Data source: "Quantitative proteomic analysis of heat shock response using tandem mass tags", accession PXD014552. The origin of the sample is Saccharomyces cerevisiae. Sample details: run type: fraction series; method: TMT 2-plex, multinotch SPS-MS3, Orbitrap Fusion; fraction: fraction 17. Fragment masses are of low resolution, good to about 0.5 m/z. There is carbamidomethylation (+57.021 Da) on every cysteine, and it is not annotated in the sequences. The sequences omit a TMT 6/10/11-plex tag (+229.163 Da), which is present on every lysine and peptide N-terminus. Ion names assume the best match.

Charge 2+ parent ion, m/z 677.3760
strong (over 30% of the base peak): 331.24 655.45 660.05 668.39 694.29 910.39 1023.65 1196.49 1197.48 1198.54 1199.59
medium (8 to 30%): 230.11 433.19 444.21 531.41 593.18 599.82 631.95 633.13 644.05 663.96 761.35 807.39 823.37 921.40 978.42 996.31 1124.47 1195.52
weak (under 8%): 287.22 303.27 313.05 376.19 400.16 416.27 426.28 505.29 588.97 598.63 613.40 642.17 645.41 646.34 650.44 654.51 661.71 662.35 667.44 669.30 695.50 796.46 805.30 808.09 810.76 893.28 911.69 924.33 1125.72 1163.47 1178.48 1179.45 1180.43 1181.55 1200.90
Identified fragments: 376.19 is y1; 433.19 is y2; 593.18 is y3; 694.29 is y4; 823.37 is y5; 910.39 is y6; 1023.65 is y7; 331.24 is b1; 444.21 is b2; 531.41 is b3; 761.35 is b5; 921.40 is b6; 978.42 is b7; 805.30 is y5-H2O; 426.28 is b2-H2O; 303.27 is a1; 668.39 is precursor-H2O^2+
Matches:
- TISETCGK (99%)
Mods: only the fixed ones; Chemical formula: C51[13C]8H102N12[15N]2O19S; Calculated mass: 1352.7375 Da; Intensity explained: 44%; Species: Saccharomyces cerevisiae